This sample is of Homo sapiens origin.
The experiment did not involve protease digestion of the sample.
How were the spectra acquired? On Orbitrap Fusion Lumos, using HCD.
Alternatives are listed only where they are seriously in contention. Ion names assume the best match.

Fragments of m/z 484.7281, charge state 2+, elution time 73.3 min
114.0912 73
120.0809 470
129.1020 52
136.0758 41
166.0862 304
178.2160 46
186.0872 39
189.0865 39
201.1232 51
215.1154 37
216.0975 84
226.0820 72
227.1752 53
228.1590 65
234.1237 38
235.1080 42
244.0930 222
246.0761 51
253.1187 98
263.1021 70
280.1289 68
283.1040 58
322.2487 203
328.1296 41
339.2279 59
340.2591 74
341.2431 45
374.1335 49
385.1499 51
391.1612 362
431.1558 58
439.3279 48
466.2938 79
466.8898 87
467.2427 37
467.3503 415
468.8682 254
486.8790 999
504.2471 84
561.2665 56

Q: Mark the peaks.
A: y1 +F at 166.0862; y2 +N at 280.1289; b2 +NE at 244.0930; b3 +F at 391.1612; b4 +L at 504.2471; b5 +G at 561.2665; y2-NH3 at 263.1021; b2-H2O at 226.0820; b3-NH3 at 374.1335; a2 at 216.0975; immonium F at 120.0809

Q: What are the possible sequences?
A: NEFLGQNF
Confidence: confident, 99%
Alternative assignments: nothing close